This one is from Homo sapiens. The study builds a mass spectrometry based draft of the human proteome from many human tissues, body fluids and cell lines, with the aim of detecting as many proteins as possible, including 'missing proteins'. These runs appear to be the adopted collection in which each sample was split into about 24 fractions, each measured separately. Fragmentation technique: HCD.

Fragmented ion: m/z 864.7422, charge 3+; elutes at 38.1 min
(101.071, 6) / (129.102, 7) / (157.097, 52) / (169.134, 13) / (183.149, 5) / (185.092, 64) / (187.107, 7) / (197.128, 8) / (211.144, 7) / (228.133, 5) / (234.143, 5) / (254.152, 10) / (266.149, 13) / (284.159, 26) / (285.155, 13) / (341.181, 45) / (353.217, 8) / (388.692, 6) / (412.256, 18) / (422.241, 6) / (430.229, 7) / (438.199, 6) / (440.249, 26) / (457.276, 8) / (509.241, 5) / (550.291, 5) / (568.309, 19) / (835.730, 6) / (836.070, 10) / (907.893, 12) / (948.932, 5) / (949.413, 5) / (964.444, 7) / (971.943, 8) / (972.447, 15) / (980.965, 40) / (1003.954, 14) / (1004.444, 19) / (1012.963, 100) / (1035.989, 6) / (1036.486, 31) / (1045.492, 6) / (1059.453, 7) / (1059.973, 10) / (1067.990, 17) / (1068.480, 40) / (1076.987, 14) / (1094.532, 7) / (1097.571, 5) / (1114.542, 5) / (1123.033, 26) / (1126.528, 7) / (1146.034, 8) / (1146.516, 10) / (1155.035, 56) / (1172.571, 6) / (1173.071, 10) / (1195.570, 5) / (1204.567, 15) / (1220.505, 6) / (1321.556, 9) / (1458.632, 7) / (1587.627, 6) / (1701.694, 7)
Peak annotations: 1220.505 [y10] | 1321.556 [y11] | 1701.694 [y14] | 907.893 [y15^2] | 964.444 [y16^2] | 1012.963 [y17^2] | 1076.987 [y18^2] | 1126.528 [y19^2] | 1155.035 [y20^2] | 1204.567 [y21^2] | 835.730 [y22^3] | 185.092 [b2] | 284.159 [b3] | 341.181 [b4] | 440.249 [b5] | 568.309 [b6] | 1003.954 [y17-18^2] | 1004.444 [y17-17^2] | 1067.990 [y18-18^2] | 1068.480 [y18-17^2] | 1146.034 [y20-18^2] | 1146.516 [y20-17^2] | 1195.570 [y21-18^2] | 266.149 [b3-18] | 422.241 [b5-18] | 550.291 [b6-18] | 157.097 [a2] | 412.256 [a5] | 169.134 [internal PV-28] | 183.149 [internal PI-28] | 197.128 [internal PV] | 211.144 [internal PI] | 228.133 [internal VQ] | 254.152 [internal PVG] | 285.155 [internal GVQ] | 353.217 [internal PVGV] | 101.071 [immonium Q] | 836.070 [y22^3 iso1]
Top candidate: SPVGVQPILNEHTFC[Carbamidomethyl]AGMSKYQE (99%)
Calculated mass: 2591.2148 Da
Error: -3.9 ppm
Matched intensity: 73%
Bond coverage: 11 of 22
Source protein: Haptoglobin (HP, P00738)
Taxon: Homo sapiens